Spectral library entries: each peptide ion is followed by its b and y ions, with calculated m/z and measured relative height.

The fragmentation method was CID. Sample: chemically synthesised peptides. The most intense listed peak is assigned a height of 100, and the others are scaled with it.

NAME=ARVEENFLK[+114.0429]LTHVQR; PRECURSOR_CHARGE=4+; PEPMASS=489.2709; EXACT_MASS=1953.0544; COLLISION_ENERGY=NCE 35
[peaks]
[175.12]=2 <y1>
[201.63]=2 <y3 2+>
[228.15]=3 <b2>
[228.63]=3 <b4 2+>
[270.16]=8 <y4 2+>
[293.15]=3 <b5 2+>
[303.18]=7 <y2>
[320.68]=8 <y5 2+>
[327.21]=2 <b3>
[332.53]=7 <y7 3+>
[350.17]=7 <b6 2+>
[370.22]=25 <y8 3+>
[377.22]=16 <y6 2+>
[401.22]=10 <b9 3+>
[402.25]=16 <y3>
[419.25]=36 <y9 3+>
[423.71]=26 <b7 2+>
[456.26]=30 <b4>
[457.26]=36 <y10 3+>
[472.59]=4 <b11 3+>
[480.25]=39 <b8 2+>
[498.29]=80 <y7 2+>
[500.28]=3 <y11 3+>
[518.28]=1 <b12 3+>
[539.30]=7 <y4>
[554.83]=100 <y8 2+>
[576.31]=3 <y13 3+>
[585.30]=18 <b5>
[593.99]=5 <b14 3+>
[601.32]=3 <b9 2+>
[628.37]=26 <y9 2+>
[640.35]=13 <y5>
[657.86]=2 <b10 2+>
[685.39]=8 <y10 2+>
[699.34]=36 <b6>
[708.39]=1 <b11 2+>
[749.91]=1 <y11 2+>
[753.44]=5 <y6>
[776.92]=2 <b12 2+>
[846.41]=21 <b7>
[959.49]=2 <b8>
END

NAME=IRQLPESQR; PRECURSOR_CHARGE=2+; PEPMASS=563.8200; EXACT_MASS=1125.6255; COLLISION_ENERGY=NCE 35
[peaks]
[175.12]=16 <y1>
[256.17]=1 <b4 2+>
[270.19]=24 <b2>
[303.18]=7 <y2>
[304.70]=2 <b5 2+>
[308.66]=6 <y5 2+>
[365.20]=2 <y6 2+>
[369.22]=13 <b6 2+>
[390.21]=93 <y3>
[398.25]=13 <b3>
[412.73]=6 <b7 2+>
[429.23]=1 <y7 2+>
[476.76]=7 <b8 2+>
[507.28]=24 <y8 2+>
[511.34]=54 <b4>
[519.25]=14 <y4>
[608.39]=5 <b5>
[616.30]=100 <y5>
[729.39]=32 <y6>
[737.43]=98 <b6>
[824.46]=13 <b7>
[857.45]=62 <y7>
[952.52]=37 <b8>
END

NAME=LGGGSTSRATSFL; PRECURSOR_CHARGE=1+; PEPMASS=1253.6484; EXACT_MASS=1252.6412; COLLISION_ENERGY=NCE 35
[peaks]
[694.39]=2 <y6>
[716.37]=15 <b8>
[781.42]=7 <y7>
[787.41]=3 <b9>
[882.47]=4 <y8>
[888.45]=3 <b10>
[969.50]=2 <y9>
[975.49]=5 <b11>
[1026.52]=4 <y10>
[1083.54]=12 <y11>
[1122.55]=29 <b12>
[1140.56]=100 <y12>
END

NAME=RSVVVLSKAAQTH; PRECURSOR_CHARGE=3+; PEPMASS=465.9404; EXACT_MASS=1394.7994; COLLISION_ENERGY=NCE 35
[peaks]
[156.08]=23 <y1>
[228.61]=1 <y4 2+>
[244.14]=1 <b2>
[257.12]=12 <y2>
[271.18]=4 <b5 2+>
[328.18]=15 <y6 2+>
[343.21]=6 <b3>
[371.23]=23 <b7 2+>
[385.18]=6 <y3>
[428.24]=19 <y8 2+>
[435.28]=10 <b8 2+>
[442.28]=27 <b4>
[456.22]=69 <y4>
[470.80]=3 <b9 2+>
[506.32]=8 <b10 2+>
[527.26]=100 <y5>
[541.35]=90 <b5>
[570.35]=11 <b11 2+>
[576.84]=3 <y11 2+>
[620.87]=33 <b12 2+>
[654.43]=81 <b6>
[655.35]=47 <y6>
[741.46]=51 <b7>
[742.38]=54 <y7>
[855.47]=4 <y8>
[869.56]=5 <b8>
[954.54]=1 <y9>
END

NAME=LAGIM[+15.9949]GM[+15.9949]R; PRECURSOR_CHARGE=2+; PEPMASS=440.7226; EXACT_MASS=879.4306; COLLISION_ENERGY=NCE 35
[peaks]
[175.12]=4 <y1>
[185.13]=31 <b2>
[242.15]=16 <b3>
[263.61]=6 <y4 2+>
[320.15]=5 <y5 2+>
[322.15]=3 <y2>
[348.66]=50 <y6 2+>
[355.23]=13 <b4>
[379.18]=31 <y3>
[384.18]=47 <y7 2+>
[502.27]=9 <b5>
[526.21]=73 <y4>
[559.29]=1 <b6>
[639.30]=7 <y5>
[696.32]=100 <y6>
[706.33]=3 <b7>
[767.35]=11 <y7>
END

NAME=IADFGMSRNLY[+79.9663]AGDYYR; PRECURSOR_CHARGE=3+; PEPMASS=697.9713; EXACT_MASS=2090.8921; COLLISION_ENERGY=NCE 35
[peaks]
[251.13]=1 <y3 2+>
[300.16]=19 <b3>
[338.18]=3 <y2>
[372.67]=2 <y6 2+>
[439.71]=3 <b8 2+>
[447.22]=8 <b4>
[494.18]=4 <y7 2+>
[496.73]=12 <b9 2+>
[501.25]=13 <y3>
[504.25]=8 <b5>
[550.73]=10 <y8 2+>
[553.28]=16 <b10 2+>
[607.75]=9 <y9 2+>
[616.27]=15 <y4>
[635.29]=23 <b6>
[673.29]=50 <y5>
[674.79]=49 <b11 2+>
[685.80]=20 <y10 2+>
[710.31]=4 <b12 2+>
[722.32]=2 <b7>
[729.31]=52 <y11 2+>
[738.82]=5 <b13 2+>
[744.33]=56 <y6>
[794.83]=18 <y12 2+>
[796.33]=10 <b14 2+>
[823.35]=44 <y13 2+>
[877.87]=3 <b15 2+>
[878.42]=10 <b8>
[896.88]=77 <y14 2+>
[954.39]=100 <y15 2+>
[959.40]=2 <b16 2+>
[987.36]=29 <y7>
[989.91]=24 <y16 2+>
[992.46]=8 <b9>
[1100.44]=3 <y8>
[1105.55]=2 <b10>
[1214.49]=2 <y9>
END

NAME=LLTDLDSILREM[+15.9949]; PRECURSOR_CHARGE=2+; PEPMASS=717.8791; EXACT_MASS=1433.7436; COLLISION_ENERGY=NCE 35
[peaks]
[227.18]=4 <b2>
[295.10]=11 <y2>
[328.22]=5 <b3>
[443.25]=11 <b4>
[451.20]=78 <y3>
[556.33]=13 <b5>
[564.28]=100 <y4>
[604.79]=38 <y10 2+>
[635.36]=13 <b11 2+>
[661.34]=4 <y11 2+>
[671.36]=25 <b6>
[677.37]=27 <y5>
[758.39]=11 <b7>
[764.40]=58 <y6>
[871.48]=44 <b8>
[879.42]=71 <y7>
[984.56]=31 <b9>
[992.51]=18 <y8>
[1107.54]=25 <y9>
[1140.66]=56 <b10>
[1208.58]=22 <y10>
[1269.70]=24 <b11>
[1321.67]=7 <y11>
END

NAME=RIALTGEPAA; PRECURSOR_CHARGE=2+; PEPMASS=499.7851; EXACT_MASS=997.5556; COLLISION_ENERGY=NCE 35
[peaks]
[258.14]=68 <y3>
[341.23]=2 <b3>
[371.22]=3 <b7 2+>
[387.19]=3 <y4>
[419.74]=24 <b8 2+>
[444.21]=5 <y5>
[454.31]=15 <b4>
[455.26]=61 <b9 2+>
[545.26]=8 <y6>
[555.36]=7 <b5>
[612.38]=3 <b6>
[658.34]=2 <y7>
[729.38]=1 <y8>
[741.43]=100 <b7>
[909.52]=2 <b9>
END

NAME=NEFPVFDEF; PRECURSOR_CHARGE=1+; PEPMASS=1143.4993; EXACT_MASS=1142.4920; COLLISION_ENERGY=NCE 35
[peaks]
[391.16]=7 <b3>
[488.21]=1 <b4>
[557.22]=3 <y4>
[587.28]=8 <b5>
[734.35]=17 <b6>
[753.35]=100 <y6>
[849.38]=12 <b7>
[900.41]=53 <y7>
[978.42]=26 <b8>
END